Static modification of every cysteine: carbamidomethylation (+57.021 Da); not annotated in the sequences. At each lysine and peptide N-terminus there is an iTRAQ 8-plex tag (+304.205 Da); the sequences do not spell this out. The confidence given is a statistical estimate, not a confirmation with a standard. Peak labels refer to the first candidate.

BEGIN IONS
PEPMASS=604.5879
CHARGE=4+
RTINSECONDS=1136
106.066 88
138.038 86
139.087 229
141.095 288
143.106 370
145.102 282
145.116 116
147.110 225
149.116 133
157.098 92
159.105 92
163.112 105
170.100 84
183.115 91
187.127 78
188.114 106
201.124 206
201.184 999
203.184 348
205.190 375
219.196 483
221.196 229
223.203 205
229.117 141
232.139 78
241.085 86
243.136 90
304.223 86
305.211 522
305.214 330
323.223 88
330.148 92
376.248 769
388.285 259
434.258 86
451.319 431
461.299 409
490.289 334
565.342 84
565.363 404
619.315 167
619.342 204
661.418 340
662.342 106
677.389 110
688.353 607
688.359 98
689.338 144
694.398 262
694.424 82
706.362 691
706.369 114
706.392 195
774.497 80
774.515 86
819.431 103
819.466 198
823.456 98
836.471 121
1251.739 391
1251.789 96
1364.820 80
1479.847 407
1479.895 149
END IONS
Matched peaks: y1 (451.319) | y2 (565.363) | y3 (694.398) | y4 (823.456) | b1 (376.248) | b2 (490.289) | b4 (706.369) | b5 (819.466) | b6 (1251.739) | b7 (1364.820) | b8 (1479.847) | y3-NH3 (677.389) | b4-H2O (688.359) | b4-NH3 (689.338) | internal-KLD (661.418) | internal-IKLD (774.497) | cleaved tag (305.211)
Proposed sequence: ANDTIKLDLEENK
Conf.: 99%
Other possibilities: none
Mods: only the fixed ones | Calculated monoisotopic mass: 2414.3785 Da | Mass error: -23.2 ppm | Backbone bonds with an ion: 11 of 12 | Neutral mass: 2414.322 Da | Residues whose order the peaks leave open: D3-T4

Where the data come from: Biological source: Arachis hypogaea. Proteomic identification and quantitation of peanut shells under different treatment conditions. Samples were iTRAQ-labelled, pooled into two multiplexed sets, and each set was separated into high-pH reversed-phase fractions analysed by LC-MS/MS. Experimental condition: run type: fraction series; material: shell; extract: high-pH reversed-phase peptide fraction; itraq channels: mixed treatment conditions. Enzyme used for proteolysis: trypsin. Instrument | TripleTOF 5600.